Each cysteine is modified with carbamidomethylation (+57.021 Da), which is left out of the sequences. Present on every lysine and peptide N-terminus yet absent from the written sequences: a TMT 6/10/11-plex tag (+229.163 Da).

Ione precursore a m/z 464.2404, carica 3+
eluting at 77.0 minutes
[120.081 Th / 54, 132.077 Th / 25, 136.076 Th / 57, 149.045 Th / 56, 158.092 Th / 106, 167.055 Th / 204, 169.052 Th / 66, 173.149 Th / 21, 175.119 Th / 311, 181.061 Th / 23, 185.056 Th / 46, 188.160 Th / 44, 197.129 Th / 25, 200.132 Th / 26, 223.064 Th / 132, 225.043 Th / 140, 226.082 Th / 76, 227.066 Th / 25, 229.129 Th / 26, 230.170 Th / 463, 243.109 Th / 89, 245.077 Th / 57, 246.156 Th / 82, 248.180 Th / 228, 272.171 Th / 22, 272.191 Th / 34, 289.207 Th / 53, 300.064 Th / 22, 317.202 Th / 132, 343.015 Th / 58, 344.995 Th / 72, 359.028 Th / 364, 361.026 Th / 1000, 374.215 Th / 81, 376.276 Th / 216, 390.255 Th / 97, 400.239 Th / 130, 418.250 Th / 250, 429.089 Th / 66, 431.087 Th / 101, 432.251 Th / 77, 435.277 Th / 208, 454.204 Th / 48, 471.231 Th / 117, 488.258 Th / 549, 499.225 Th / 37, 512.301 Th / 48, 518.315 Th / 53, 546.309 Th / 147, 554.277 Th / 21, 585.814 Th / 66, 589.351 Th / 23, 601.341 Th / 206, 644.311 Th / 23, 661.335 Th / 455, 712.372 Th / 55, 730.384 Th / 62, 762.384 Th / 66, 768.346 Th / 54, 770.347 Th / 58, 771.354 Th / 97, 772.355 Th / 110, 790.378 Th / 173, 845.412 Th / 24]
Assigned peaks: y1 = 175.119 | y2 = 246.156 | y3 = 374.215 | y4 = 488.258 | y5 = 601.341 | y6 = 730.384 | y7 = 845.412 | b1 = 317.202 | b2 = 418.250 | b3 = 546.309 | b4 = 661.335 | b5 = 790.378 | y1-NH3 = 158.092 | y2-NH3 = 229.129 | y4-NH3 = 471.231 | y6-H2O = 712.372 | b2-H2O = 400.239 | b4-NH3 = 644.311 | a1 = 289.207 | a2 = 390.255 | a3 = 518.315 | a5 = 762.384 | int DE-H2O = 227.066 | int NQ = 243.109 | int DE = 245.077 | tag ion = 230.170
Assignment: STQDEINQAR - 99%
Calculated mass: 1389.7051 Da | Mass error: -4.1 ppm | Matched intensity: 49% | Bond coverage: 9 of 9 | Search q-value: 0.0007 | Taxon: Homo sapiens

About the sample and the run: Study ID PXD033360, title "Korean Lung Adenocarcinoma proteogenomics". Source species: Homo sapiens. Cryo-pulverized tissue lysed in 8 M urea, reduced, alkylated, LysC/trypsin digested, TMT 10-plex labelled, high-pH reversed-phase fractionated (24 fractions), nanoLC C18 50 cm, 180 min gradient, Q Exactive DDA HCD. The peptides result from digestion with trypsin. How were the spectra acquired? On Q Exactive, using HCD.